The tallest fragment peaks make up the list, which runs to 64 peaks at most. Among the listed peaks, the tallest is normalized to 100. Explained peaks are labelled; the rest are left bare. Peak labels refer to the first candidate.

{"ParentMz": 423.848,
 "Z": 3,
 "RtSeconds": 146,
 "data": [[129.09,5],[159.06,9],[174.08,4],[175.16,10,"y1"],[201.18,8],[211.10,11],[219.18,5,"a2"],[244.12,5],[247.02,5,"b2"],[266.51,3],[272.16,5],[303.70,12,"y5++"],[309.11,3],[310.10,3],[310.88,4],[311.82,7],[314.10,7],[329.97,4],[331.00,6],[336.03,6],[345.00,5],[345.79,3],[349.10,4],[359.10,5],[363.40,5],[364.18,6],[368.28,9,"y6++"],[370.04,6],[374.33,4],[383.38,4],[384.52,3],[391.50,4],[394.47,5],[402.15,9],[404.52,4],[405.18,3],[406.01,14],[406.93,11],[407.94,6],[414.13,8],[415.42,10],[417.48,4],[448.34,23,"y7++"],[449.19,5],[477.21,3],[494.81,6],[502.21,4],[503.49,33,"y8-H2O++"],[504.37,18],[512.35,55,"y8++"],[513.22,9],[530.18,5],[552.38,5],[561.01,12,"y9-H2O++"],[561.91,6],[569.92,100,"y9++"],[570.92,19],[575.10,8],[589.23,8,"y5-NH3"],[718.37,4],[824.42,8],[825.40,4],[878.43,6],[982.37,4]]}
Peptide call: MDQC[Carbamidomethyl]ESSTRR
Estimated confidence: almost certain
Lower-ranked matches: none in contention
Modifications: carbamidomethylation on C4; Molecular formula: C46H80N18O20S2; Theoretical neutral mass: 1268.5238 Da; Matched intensity: 45%; Bond coverage: 6 of 9; Protein: Amyloid beta precursor like protein 1 (APLP1, P51693); Protein's organism: Homo sapiens; Observed mass: 1268.522 Da

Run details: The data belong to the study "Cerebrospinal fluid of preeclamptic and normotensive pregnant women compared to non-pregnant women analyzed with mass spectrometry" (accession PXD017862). The biological source of the sample is Homo sapiens. The sample: material: cerebrospinal fluid; clinical group: preeclampsia. Proteins were digested with trypsin. Measured on Orbitrap Fusion Lumos. Low-resolution MS/MS; allow 0.5 m/z on fragment masses.